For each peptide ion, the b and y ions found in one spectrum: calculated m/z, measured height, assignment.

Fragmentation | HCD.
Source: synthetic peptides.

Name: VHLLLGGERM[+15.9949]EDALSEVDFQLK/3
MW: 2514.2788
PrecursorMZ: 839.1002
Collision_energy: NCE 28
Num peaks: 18
147.113 15 y1
237.135 100 b2
260.197 14 y2
350.219 60 b3
463.303 28 b4
535.324 11 y4
576.387 18 b5
650.351 11 y5
683.843 9 b12^2
719.361 18 b13^2
775.903 17 b14^2
965.494 15 y8
970.457 46 y17^2
990.988 17 b18^2
1026.999 31 y18^2
1083.541 51 y19^2
1140.083 71 y20^2
1149.615 11 y10

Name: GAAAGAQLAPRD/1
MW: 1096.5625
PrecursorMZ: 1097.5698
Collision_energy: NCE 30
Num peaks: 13
328.162 24 b5
387.199 68 y3
399.199 53 b6
458.236 41 y4
527.257 44 b7
571.320 20 y5
640.341 100 b8
699.378 19 y6
711.378 80 b9
827.437 17 y8
964.532 85 b11
969.511 17 y10
1040.548 16 y11

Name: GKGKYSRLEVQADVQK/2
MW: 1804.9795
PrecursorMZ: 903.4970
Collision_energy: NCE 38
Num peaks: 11
147.113 33 y1
186.124 35 b2
275.171 15 y2
374.240 12 y3
510.285 18 b9^2
623.849 24 b11^2
716.881 62 b13^2
1019.563 18 b9
1118.632 13 b10
1246.690 12 b11
1432.754 100 b13

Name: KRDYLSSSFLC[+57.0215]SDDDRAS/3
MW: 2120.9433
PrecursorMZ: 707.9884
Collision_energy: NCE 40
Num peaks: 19
106.050 4 y1
177.087 4 y2
333.188 77 y3
338.692 4 b5^2
400.230 11 b3
425.725 4 b7^2
448.215 100 y4
469.241 4 b8^2
563.242 53 y5
676.378 14 b5
678.269 37 y6
763.410 13 b6
765.301 80 y7
850.442 9 b7
925.332 100 y8
937.474 16 b8
1084.542 24 b9
1185.484 5 y10
1197.626 5 b10

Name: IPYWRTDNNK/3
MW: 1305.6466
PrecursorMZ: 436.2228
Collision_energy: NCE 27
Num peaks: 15
147.113 3 y1
211.144 2 b2
261.156 2 y2
374.191 1 y6^2
375.199 4 y3
466.735 1 b7^2
467.230 12 y7^2
490.226 1 y4
548.762 32 y8^2
580.778 1 b9^2
591.273 1 y5
597.289 100 y9^2
747.374 1 y6
933.454 5 y7
1096.517 1 y8

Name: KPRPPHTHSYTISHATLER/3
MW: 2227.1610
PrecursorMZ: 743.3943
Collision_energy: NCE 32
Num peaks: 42
175.119 34 y1
226.155 3 b2
304.162 3 y2
357.214 11 b6^2
363.698 14 y6^2
382.256 22 b3
407.214 12 y7^2
417.246 6 y3
463.756 5 y8^2
476.267 37 b8^2
514.280 10 y9^2
518.293 25 y4
519.783 37 b9^2
589.330 48 y5
595.812 3 y10^2
601.315 27 b10^2
639.328 13 y11^2
651.839 25 b11^2
707.857 26 y12^2
708.381 26 b12^2
713.421 37 b6
726.389 52 y6
751.897 11 b13^2
758.381 12 y13^2
813.421 100 y7
820.426 5 b14^2
855.945 7 b15^2
875.437 4 y15^2
906.469 3 b16^2
923.963 21 y16^2
926.505 48 y8
951.527 11 b8
963.011 2 b17^2
1002.014 4 y17^2
1027.532 66 b18^2
1027.553 66 y9
1038.559 2 b9
1050.540 17 y18^2
1190.616 48 y10
1277.648 54 y11
1414.707 7 y12
1515.755 2 y13

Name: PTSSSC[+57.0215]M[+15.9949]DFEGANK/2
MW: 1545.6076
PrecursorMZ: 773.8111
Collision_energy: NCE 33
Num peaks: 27
147.113 26 y1
199.108 81 b2
261.156 59 y2
286.140 18 b3
332.193 19 y3
373.172 17 b4
389.214 100 y4
460.204 5 b5
518.257 39 y5
544.213 10 y9^2
587.729 8 y10^2
620.234 7 b6
631.245 5 y11^2
665.325 50 y6
725.285 10 y13^2
767.270 8 b7
780.352 32 y7
882.297 25 b8
927.388 21 y8
1029.365 8 b9
1087.418 26 y9
1158.408 9 b10
1174.450 40 y10
1215.429 7 b11
1261.482 25 y11
1348.514 59 y12
1449.562 26 y13

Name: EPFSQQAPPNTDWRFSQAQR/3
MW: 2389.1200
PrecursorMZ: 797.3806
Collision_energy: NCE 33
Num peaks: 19
175.119 8 y1
227.103 2 b2
374.215 1 y3
461.203 1 b4
539.781 33 y8^2
597.294 2 y9^2
647.818 1 y10^2
704.839 2 y11^2
717.320 1 b6
736.374 3 y6
753.366 11 y12^2
801.892 100 y13^2
837.411 40 y14^2
901.440 20 y15^2
965.469 8 y16^2
1008.985 13 y17^2
1044.482 1 b18^2
1078.554 8 y8
1082.520 6 y18^2

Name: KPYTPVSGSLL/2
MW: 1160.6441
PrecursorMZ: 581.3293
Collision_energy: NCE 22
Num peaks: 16
132.102 24 y1
226.155 2 b2
245.186 36 y2
332.218 2 y3
389.218 6 b3
459.240 40 b9^2
476.271 15 y5
490.266 24 b4
515.782 67 b10^2
672.393 18 y7
686.387 33 b6
773.419 12 b7
773.440 12 y8
830.441 10 b8
917.473 100 b9
1030.557 61 b10

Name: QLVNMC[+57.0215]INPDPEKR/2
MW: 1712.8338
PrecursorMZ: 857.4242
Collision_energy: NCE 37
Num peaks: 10
175.119 30 y1
242.150 15 b2
303.214 16 y2
341.218 10 b3
529.309 100 y4
741.389 19 y6
855.432 15 y7
968.516 9 y8
1128.547 14 y9
1373.630 10 y11

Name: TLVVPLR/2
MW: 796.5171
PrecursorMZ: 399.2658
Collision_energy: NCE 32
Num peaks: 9
175.119 18 y1
215.139 34 b2
242.666 1 y4^2
288.203 1 y2
314.207 4 b3
385.256 34 y3
484.324 37 y4
583.393 100 y5
696.477 4 y6

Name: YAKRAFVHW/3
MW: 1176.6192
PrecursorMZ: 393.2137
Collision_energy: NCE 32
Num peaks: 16
205.097 62 y1
235.108 9 b2
260.156 3 b4^2
342.156 80 y2
408.219 6 y6^2
418.742 5 b7^2
441.224 5 y3
472.267 42 y7^2
487.272 28 b8^2
507.785 100 y8^2
519.304 7 b4
588.293 3 y4
590.341 5 b5
659.330 6 y5
737.409 18 b6
836.478 30 b7

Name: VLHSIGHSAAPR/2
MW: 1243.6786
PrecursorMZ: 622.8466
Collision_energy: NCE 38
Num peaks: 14
175.119 8 y1
272.172 15 y2
348.183 5 y7^2
350.219 32 b3
414.246 8 y4
437.251 9 b4
448.241 6 y9^2
501.278 15 y5
516.770 32 y10^2
638.337 15 y6
695.358 64 y7
808.442 37 y8
895.474 100 y9
1032.533 20 y10

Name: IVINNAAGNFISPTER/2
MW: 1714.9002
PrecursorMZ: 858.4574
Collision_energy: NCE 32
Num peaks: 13
175.119 32 y1
213.160 84 b2
502.262 50 y4
589.294 100 y5
702.378 41 y6
849.446 41 y7
963.489 28 y8
1020.511 99 y9
1091.548 98 y10
1162.585 44 y11
1276.628 43 y12
1390.671 59 y13
1503.755 23 y14